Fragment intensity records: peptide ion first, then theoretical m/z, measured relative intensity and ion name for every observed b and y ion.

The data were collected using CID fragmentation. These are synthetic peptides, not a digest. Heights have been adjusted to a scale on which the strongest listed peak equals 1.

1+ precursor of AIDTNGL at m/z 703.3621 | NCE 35
300.155/0.17 <b3>
303.166/0.13 <y3>
401.203/0.48 <b4>
404.214/0.21 <y4>
515.246/1.00 <b5>
519.241/0.96 <y5>
572.267/0.96 <b6>
632.325/0.15 <y6>

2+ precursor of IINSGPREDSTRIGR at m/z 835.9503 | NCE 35
663.842/0.08 <b12^2>
665.845/0.04 <y12^2>
689.405/0.46 <y6>
720.384/0.04 <b13^2>
738.426/0.08 <b7>
748.894/0.62 <b14^2>
804.432/0.50 <y7>
867.468/0.23 <b8>
982.495/1.00 <b9>
1496.782/0.04 <b14>

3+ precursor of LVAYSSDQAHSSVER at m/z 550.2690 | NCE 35
213.160/0.06 <b2>
284.197/0.02 <b3>
447.260/0.01 <b4>
558.257/0.02 <y10^2>
601.773/0.13 <y11^2>
683.305/0.11 <y12^2>
718.824/1.00 <y13^2>
768.358/0.03 <y14^2>

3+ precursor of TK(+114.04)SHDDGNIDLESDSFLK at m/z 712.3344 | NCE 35
260.197/0.02 <y2>
342.159/0.01 <b5^2>
344.193/0.04 <b2>
348.682/0.01 <y6^2>
399.672/0.04 <b6^2>
407.265/0.06 <y3>
428.183/0.04 <b7^2>
431.225/0.01 <b3>
469.745/0.05 <y8^2>
485.205/0.42 <b8^2>
494.297/0.11 <y4>
527.259/0.02 <y9^2>
541.747/0.65 <b9^2>
568.284/0.04 <b4>
583.801/0.05 <y10^2>
599.260/1.00 <b10^2>
609.324/0.14 <y5>
640.822/0.04 <y11^2>
655.802/0.93 <b11^2>
669.333/0.12 <y12^2>
683.311/0.06 <b5>
696.356/0.60 <y6>
720.323/0.04 <b12^2>
726.846/0.02 <y13^2>
763.840/0.10 <b13^2>
784.360/0.02 <y14^2>
798.338/0.04 <b6>
821.353/0.09 <b14^2>
825.399/0.69 <y7>
852.889/0.01 <y15^2>
855.359/0.06 <b7>
864.869/0.04 <b15^2>
896.405/0.05 <y16^2>
938.483/0.44 <y8>
969.402/0.20 <b8>
994.945/0.13 <b17^2>
1017.474/0.02 <y17^2>
1053.510/0.72 <y9>
1082.486/0.08 <b9>
1166.594/0.06 <y10>
1197.513/0.05 <b10>

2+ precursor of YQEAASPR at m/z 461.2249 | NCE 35
175.119/0.02 <y1>
272.172/0.07 <y2>
292.129/0.58 <b2>
315.664/0.02 <y6^2>
359.204/0.18 <y3>
379.693/0.05 <y7^2>
421.172/0.23 <b3>
430.241/0.25 <y4>
492.209/0.09 <b4>
501.278/0.26 <y5>
563.246/0.09 <b5>
630.321/1.00 <y6>
650.278/0.03 <b6>
747.331/0.01 <b7>

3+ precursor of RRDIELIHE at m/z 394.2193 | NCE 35
143.063/0.01 <y2^2>
148.060/0.14 <y1>
157.108/0.05 <b2^2>
214.622/0.26 <b3^2>
256.147/0.01 <y4^2>
271.164/0.02 <b4^2>
285.119/0.11 <y2>
313.210/0.03 <b2>
320.669/0.04 <y5^2>
335.685/0.49 <b5^2>
377.211/0.12 <y6^2>
428.236/0.04 <b3>
434.724/0.28 <y7^2>
448.769/1.00 <b7^2>
511.287/0.06 <y4>
517.299/0.73 <b8^2>
541.320/0.03 <b4>
640.330/0.02 <y5>
753.414/0.07 <y6>
896.531/0.02 <b7>

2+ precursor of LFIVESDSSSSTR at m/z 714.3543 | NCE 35
261.160/0.31 <b2>
276.167/0.04 <y2>
312.651/0.01 <y6^2>
363.199/0.11 <y3>
374.244/0.35 <b3>
413.680/0.02 <y8^2>
450.231/0.21 <y4>
473.312/0.19 <b4>
478.202/0.01 <y9^2>
527.736/0.02 <y10^2>
537.263/0.20 <y5>
584.278/0.39 <y11^2>
602.355/0.29 <b5>
624.295/0.27 <y6>
657.812/0.15 <y12^2>
689.387/0.15 <b6>
739.322/0.32 <y7>
804.414/0.14 <b7>
826.354/0.78 <y8>
891.446/0.11 <b8>
955.396/1.00 <y9>
978.478/0.08 <b9>
1054.465/0.76 <y10>
1065.510/0.04 <b10>
1152.542/0.02 <b11>
1167.549/0.38 <y11>
1253.590/0.02 <b12>